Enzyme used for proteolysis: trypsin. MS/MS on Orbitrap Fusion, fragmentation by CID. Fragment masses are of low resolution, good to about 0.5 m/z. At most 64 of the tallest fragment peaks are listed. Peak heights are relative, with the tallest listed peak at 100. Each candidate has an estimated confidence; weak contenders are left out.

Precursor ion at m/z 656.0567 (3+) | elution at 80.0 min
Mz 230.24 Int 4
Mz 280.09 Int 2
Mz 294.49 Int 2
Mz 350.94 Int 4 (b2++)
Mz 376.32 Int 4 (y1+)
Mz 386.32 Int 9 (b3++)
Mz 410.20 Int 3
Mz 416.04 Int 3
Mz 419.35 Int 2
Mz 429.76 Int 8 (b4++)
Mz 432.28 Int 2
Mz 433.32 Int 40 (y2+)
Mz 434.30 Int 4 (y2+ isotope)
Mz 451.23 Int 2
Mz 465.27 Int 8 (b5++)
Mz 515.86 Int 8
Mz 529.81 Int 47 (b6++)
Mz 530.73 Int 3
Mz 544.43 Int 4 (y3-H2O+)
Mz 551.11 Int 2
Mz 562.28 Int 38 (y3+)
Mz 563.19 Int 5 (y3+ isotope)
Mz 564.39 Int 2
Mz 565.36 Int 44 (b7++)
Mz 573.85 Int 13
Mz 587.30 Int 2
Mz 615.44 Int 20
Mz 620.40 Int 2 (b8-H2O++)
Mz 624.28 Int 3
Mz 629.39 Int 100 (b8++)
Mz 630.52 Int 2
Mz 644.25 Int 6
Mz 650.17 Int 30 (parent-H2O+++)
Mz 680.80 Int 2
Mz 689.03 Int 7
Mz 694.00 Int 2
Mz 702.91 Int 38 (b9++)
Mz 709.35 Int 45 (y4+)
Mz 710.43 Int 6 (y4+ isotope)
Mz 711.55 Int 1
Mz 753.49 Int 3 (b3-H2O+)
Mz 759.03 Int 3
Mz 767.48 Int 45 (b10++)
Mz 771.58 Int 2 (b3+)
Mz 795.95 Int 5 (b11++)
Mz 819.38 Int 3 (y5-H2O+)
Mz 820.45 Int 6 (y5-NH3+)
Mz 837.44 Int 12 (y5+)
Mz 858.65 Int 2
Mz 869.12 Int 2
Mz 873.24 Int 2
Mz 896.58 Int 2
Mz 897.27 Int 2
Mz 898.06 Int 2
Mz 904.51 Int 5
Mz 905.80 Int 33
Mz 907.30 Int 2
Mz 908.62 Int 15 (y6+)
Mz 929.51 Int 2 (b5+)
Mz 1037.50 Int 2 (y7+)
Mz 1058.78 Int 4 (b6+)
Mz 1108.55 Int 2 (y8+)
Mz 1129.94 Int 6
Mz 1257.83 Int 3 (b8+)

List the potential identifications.
1. [TMT6plex]-K[TMT6plex]LASAEAQFEGK[TMT6plex]: 99%